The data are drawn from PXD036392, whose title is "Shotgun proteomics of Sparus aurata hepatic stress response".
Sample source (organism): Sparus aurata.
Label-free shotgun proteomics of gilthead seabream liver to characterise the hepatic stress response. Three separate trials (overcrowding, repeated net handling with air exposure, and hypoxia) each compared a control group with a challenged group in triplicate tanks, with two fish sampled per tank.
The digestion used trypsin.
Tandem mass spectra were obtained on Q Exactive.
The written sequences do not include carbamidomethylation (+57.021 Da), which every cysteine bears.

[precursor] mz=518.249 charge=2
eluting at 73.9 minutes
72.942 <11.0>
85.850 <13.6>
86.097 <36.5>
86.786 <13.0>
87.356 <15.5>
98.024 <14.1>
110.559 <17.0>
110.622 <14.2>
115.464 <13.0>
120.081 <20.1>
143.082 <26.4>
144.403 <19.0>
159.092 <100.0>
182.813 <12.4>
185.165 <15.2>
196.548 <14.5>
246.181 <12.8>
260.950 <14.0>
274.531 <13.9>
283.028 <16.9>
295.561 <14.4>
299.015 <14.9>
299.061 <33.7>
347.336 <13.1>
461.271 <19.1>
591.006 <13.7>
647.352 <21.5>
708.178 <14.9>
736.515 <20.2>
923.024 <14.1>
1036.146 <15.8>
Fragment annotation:
| m/z | ion |
|---|---|
| 246.181 | y2 |
| 461.271 | y5 |
| 647.352 | y6 |
| 159.092 | Imm-W |
Candidate: SDWWGGTVK
P(correct): 90%
Chemical formula: C48H66N12O14 | Theoretical neutral mass: 1034.4821 Da | Explained intensity: 25% | Backbone bonds with an ion: 3 of 8 | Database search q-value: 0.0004 | Source protein: Proproteinase E-like (LOC115590847, A0A671WFH4) | Organism: Sparus aurata | Measured neutral mass: 1034.483 Da